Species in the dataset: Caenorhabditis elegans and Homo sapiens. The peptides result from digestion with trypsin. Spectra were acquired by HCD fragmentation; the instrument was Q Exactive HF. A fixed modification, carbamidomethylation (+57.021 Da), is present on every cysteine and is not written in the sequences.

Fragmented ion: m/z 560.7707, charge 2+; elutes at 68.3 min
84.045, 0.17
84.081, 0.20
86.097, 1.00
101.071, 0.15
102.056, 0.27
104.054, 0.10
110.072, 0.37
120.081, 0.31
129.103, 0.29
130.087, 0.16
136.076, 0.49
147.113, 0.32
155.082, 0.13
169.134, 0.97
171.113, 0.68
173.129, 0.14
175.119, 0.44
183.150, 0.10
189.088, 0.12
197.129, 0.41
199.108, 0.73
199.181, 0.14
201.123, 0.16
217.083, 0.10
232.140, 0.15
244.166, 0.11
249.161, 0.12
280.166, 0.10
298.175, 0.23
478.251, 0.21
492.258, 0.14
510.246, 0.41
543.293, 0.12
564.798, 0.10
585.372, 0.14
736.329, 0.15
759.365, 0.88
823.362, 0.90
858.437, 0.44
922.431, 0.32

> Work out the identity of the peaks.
[(84.045, "imm. E-H2O"), (86.097, "imm. L/I"), (102.056, "imm. E"), (104.054, "imm. M"), (169.134, "int. PV-CO"), (171.113, "a(2)"), (175.119, "y(1)"), (189.088, "int. SE-CO"), (197.129, "int. PV"), (199.108, "b(2)"), (217.083, "int. SE"), (232.140, "y(2)"), (280.166, "b(3)-H2O"), (298.175, "b(3)"), (492.258, "y(4)"), (510.246, "y(9)++"), (736.329, "y(6)"), (759.365, "y(7)-CH4SO"), (823.362, "y(7)"), (858.437, "y(8)-CH4SO"), (922.431, "y(8)")]

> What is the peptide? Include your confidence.
TPVSEDM(ox)LGR
P(correct): 99%

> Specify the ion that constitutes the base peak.
The ion observed at m/z 86.097 is imm. L/I. It represents the immonium ion of leucine or isoleucine.

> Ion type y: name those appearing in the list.
y1, y2, y4, y6, y7, y8 and y9.